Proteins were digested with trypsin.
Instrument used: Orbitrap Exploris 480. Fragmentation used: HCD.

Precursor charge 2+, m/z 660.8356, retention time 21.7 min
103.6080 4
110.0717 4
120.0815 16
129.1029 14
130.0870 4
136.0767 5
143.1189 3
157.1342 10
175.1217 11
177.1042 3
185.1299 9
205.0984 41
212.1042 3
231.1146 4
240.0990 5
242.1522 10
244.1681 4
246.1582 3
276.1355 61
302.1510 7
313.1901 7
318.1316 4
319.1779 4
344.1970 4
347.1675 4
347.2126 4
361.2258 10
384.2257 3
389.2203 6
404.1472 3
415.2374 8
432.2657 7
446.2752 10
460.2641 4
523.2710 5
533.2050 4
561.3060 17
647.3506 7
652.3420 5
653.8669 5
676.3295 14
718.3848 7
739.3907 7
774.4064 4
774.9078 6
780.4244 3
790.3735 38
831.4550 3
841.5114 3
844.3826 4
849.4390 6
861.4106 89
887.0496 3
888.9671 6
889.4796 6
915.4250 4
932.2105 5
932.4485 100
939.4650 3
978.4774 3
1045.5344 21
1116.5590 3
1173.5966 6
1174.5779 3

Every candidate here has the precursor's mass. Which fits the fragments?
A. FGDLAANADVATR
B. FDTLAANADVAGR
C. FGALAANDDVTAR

C = FGALAANDDVTAR. Matched b and y ions per candidate: 6 for A, 2 for B and 14 for C.

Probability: 99%
Fragment annotation:
932.45,y9
861.41,y8
276.14,b3
205.10,b2
790.37,y7
1045.53,y10
561.31,y5
120.08,immonium F
676.33,y6
175.12,y1
361.23,a4
157.13,internal-AL-CO
446.28,y4
242.15,internal-GAL
185.13,internal-AL
313.19,internal-GALA
389.22,b4
1173.60,y12
523.27,y10++
844.38,y8-NH3
915.43,y9-NH3
177.10,a2
246.16,y2